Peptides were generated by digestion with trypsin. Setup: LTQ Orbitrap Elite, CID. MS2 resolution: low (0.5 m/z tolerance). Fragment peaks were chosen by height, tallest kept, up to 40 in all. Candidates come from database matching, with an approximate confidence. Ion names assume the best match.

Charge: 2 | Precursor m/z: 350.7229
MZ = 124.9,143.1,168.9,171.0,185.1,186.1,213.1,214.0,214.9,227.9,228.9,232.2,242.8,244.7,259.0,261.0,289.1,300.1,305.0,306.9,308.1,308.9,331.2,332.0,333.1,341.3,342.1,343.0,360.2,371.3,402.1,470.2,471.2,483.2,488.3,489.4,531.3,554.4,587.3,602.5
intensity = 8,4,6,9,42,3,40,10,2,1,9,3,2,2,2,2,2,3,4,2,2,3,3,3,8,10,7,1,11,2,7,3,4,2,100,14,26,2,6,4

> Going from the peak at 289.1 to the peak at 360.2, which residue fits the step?
The gap comes to 71.1. The residue that fits is alanine (A), residue mass 71.0.

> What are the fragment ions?
y3 289.1
y4 360.2
y5 488.3
y6 587.3
b2 213.1
b3 341.3
b6 554.4
y5-H2O 470.2
y5-NH3 471.2
a2 185.1
y5 isotope 489.4

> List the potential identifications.
LVQAAAK
Certainty: firm, 99%
Close rivals: none found

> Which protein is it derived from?
AAA family ATPase (BAE27_02975, A0A1E7YPT4), residues 203 to 209.